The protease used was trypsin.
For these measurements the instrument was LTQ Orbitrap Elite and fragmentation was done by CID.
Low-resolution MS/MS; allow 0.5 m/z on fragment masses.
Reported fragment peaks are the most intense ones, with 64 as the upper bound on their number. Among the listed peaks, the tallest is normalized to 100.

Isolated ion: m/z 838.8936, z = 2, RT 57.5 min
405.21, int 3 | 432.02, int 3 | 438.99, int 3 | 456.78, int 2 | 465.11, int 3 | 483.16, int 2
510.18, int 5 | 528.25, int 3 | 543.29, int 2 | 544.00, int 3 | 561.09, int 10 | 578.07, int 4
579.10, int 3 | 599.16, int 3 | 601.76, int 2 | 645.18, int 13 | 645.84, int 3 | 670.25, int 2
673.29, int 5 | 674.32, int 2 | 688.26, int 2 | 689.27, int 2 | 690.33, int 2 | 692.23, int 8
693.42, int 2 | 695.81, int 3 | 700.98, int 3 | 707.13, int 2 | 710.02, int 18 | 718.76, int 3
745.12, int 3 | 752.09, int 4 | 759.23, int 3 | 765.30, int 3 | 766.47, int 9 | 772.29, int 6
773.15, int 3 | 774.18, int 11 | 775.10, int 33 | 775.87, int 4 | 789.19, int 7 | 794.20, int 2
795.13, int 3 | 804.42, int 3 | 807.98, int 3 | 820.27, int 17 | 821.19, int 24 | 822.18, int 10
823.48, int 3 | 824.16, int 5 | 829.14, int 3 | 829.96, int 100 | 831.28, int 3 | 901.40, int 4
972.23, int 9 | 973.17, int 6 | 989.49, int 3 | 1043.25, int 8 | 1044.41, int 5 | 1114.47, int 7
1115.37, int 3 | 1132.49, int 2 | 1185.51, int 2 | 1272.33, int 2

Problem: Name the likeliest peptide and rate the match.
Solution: EEESAAAAEVEERTR
Conf.: near certain, 99%

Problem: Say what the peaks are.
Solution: 528.25 b5-H2O, 543.29 y4-H2O, 561.09 y4, 599.16 b6-H2O, 645.18 y12(2+), 670.25 b7-H2O, 673.29 y5-NH3, 674.32 y5-NH3 13C, 688.26 b7, 690.33 y5, 710.02 y13(2+), 759.23 b8, 774.18 y14(2+), 829.96 p-H2O(2+), 901.40 y7-NH3, 989.49 y8

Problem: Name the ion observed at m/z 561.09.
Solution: At m/z 561.09: y4, corresponding to the last 4 residues (ERTR), charge 1+.

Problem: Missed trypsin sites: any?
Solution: Cleavage was missed after R13, for a total of 1.

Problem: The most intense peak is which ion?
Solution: Peak m/z 829.96 -> p-H2O(2+): the whole peptide after loss of water.

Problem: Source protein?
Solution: DNA-binding protein H-NS (hns, P0ACG0), residues 42 to 56.